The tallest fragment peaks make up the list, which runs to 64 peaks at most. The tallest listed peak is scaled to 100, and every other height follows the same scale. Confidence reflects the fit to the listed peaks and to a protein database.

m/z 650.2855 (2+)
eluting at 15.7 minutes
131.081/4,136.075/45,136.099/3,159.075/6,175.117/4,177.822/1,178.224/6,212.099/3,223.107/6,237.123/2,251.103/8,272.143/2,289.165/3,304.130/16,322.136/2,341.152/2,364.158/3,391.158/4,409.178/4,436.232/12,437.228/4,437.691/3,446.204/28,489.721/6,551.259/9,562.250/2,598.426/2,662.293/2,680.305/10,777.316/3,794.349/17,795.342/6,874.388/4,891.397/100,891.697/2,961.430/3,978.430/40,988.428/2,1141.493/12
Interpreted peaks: 175.117 y1, 289.165 y2, 436.232 y3, 551.259 y4, 680.305 y5, 794.349 y6, 891.397 y7, 446.204 y7++, 978.430 y8, 489.721 y8++, 1141.493 y9, 159.075 b2, 322.136 b3, 409.178 b4, 662.293 y5-H2O, 777.316 y6-NH3, 437.691 y7-NH3++, 562.250 y9-H2O++, 304.130 b3-H2O, 391.158 b4-H2O, 131.081 a2, 223.107 int YS-CO, 251.103 int YS, 136.075 Imm-Y
Call: GTYSPNEDFNR (confidence 0.99)
Modified residues: none
Formula: C55H78N16O21
Precursor mass error: +2.8 ppm
From protein: Uncharacterized protein (I4F81_000129, A0ACC3BIB0)
Neutral mass: 1298.556 Da

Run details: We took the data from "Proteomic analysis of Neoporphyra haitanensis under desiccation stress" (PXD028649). Material from Pyropia haitanensis was analysed. Conditions of this sample: material: thalli; treatment: hydrated (control). Digestion enzyme: trypsin. The mass spectrometer used was Orbitrap Fusion Lumos, with HCD as the fragmentation method.